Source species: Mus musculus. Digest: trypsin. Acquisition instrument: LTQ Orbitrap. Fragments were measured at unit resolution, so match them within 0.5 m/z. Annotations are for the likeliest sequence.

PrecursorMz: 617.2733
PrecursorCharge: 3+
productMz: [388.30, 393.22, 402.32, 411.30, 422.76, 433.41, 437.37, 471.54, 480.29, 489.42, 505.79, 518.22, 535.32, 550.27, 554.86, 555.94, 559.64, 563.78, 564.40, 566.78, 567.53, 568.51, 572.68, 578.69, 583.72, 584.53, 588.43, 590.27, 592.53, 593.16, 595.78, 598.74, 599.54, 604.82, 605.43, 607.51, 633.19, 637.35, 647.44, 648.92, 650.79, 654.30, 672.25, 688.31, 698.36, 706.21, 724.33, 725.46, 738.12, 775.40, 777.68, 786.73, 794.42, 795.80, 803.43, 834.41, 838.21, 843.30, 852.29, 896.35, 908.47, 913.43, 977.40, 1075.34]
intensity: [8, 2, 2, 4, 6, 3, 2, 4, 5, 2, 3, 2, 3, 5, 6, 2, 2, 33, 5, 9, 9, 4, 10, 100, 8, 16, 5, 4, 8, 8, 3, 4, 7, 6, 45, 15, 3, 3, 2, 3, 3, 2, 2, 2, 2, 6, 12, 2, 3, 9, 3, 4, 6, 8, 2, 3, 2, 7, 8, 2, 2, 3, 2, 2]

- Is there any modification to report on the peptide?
  Reportable modification: yes; phosphorylation on S10 and carbamidomethylation on C12.

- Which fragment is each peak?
  518.22 -> y4, 775.40 -> y6 +PC[+57.0215], 388.30 -> y6^2, 563.78 -> y9^2 +PSS[+79.9663], 607.51 -> y10^2 +S, 650.79 -> y11^2 +S, 550.27 -> b5, 637.35 -> b6 +S, 724.33 -> b7 +S, 411.30 -> b8^2 +P, 908.47 -> b9 +S, 795.80 -> b14^2, 852.29 -> b15^2 +I, 422.76 -> y7-H3PO4^2, 977.40 -> b10-H3PO4, 584.53 -> prec-H3PO4^3, 725.46 -> b7+i

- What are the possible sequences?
  - LDHALSSPSS[+79.9663]PC[+57.0215]EEIK (prob. 0.98)

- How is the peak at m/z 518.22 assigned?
  The peak at m/z 518.22 is y4: the last 4 residues (EEIK), charge 1+.

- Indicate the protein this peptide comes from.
  Phytanoyl-CoA hydroxylase-interacting protein-like (Phyhipl, Q8BGT8), residues 6 to 21.

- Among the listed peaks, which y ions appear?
  y4, y6, y9, y10 and y11.

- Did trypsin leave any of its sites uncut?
  No.